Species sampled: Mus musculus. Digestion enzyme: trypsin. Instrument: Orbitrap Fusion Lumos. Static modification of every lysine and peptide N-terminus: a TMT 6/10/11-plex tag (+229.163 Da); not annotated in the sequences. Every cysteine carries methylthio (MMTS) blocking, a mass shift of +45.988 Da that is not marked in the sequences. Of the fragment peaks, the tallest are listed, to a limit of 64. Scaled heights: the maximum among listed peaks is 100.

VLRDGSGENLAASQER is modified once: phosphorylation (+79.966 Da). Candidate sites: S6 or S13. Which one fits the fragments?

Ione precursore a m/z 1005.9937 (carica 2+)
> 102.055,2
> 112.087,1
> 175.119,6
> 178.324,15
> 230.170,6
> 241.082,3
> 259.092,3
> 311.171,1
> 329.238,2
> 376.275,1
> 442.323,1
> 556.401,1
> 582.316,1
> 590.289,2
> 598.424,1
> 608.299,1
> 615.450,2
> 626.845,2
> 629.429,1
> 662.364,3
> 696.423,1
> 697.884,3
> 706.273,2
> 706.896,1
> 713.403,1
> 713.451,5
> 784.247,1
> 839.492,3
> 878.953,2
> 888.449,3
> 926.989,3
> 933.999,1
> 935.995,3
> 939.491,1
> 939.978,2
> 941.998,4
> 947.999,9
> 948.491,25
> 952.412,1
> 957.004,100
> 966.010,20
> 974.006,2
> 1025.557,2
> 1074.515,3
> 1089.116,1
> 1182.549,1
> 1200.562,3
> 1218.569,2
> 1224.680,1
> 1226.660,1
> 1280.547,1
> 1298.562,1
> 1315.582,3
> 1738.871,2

The modification is located at S6, i.e. VLRDGS(ph)GENLAASQER. Compatible with y5 at 590.289, y8 at 888.449 and y10 at 1074.515: S6. Not compatible: S13.

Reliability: 99%
Peak annotations: 102.055 is imm(E); 112.087 is imm(R-NH3); 175.119 is y1; 230.170 is whole tag; 329.238 is b1; 442.323 is b2; 590.289 is y5; 598.424 is b3; 626.845 is b10-H3PO4++; 662.364 is b11-H3PO4++; 696.423 is b4-NH3; 697.884 is b12-H3PO4++; 713.451 is b4; 839.492 is b6-H3PO4; 888.449 is y8; 957.004 is p-H3PO4++; 1025.557 is b8-H3PO4; 1074.515 is y10; 1200.562 is y12-H3PO4; 1315.582 is y13-H3PO4